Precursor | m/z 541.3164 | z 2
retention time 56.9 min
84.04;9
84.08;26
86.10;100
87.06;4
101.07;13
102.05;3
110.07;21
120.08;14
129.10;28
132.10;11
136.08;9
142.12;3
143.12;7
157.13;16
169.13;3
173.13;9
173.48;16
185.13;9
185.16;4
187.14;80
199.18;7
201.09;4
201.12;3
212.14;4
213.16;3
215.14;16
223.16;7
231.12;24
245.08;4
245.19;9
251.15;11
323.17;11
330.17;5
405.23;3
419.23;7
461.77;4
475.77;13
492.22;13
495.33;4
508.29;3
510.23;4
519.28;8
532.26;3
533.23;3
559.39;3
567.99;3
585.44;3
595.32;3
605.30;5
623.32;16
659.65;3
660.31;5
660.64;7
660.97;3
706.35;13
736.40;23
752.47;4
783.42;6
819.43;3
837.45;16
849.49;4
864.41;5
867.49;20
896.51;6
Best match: TLDEKHLLL
Reliability: 99%
Modifications: none
Precursor mass error: +0.3 ppm
Explained intensity: 55%
Cleavages seen: 5 of 8
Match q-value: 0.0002
From protein: Uncharacterized protein C19orf44 (C19orf44, Q9H6X5)
Position in protein: 56-64
Species: Homo sapiens
Neutral mass: 1080.618 Da
Order not fixed by the main ion series: T1-L2, E4-K5, H6-L7
Peak labels:
86.10  Imm-L/I
187.14  a2+
84.08  Imm-K-NH3
110.07  Imm-H
867.49  y7+
837.45  b7+
215.14  b2+
475.77  b8++
706.35  b6-H2O+
251.15  internal-HL
132.10  y1+
245.19  y2+
84.04  Imm-E-H2O
419.23  b7++
223.16  internal-HL-CO
330.17  b3+
752.47  y6+
849.49  y7-H2O+
495.33  y4+
245.08  internal-DE
510.23  internal-DEKH
819.43  b7-H2O+
508.29  internal-EKHL
102.05  Imm-E

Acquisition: The sample comes from Homo sapiens. Sample conditions: run type: fraction series; strain: SK-N-MC expressing HLA-A*02:01; material: cells; health: Ewing sarcoma; treatment: interferon gamma; dose: 100 IU/mL; time: 24 h; extract: HLA class I peptides (bb7.2 immunoprecipitation); fraction: 3. The peptides under study were measured in the absence of a protease digestion step. Instrument: Orbitrap Fusion; fragmentation: HCD.